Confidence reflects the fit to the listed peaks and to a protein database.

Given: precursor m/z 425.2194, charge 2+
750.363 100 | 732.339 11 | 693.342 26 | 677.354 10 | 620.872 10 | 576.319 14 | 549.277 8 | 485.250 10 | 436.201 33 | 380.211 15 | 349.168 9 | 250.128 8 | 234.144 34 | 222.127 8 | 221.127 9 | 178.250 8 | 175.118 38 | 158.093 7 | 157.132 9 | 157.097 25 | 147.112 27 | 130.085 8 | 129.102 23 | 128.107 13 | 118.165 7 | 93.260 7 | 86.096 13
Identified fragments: 147.112 -> y1 +K, 234.144 -> y2 +S, 349.168 -> y3 +D, 436.201 -> y4 +S, 693.342 -> y7 +GSI, 750.363 -> y8 +G, 157.097 -> b2 +VG, 130.085 -> y1-NH3, 732.339 -> y8-H2O, 129.102 -> a2, 86.096 -> imm. L/I
Likeliest peptide: VGGSISDSK
ID confidence: 99%
Calculated monoisotopic mass: 848.4240 Da
Precursor mass error: +0.3 ppm
Explained intensity: 63%
Bonds covered: 6 of 8
Precursor neutral mass: 848.424 Da

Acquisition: Sample details: organism: Saccharomyces cerevisiae. The digestion used trypsin. The fragmentation method was HCD.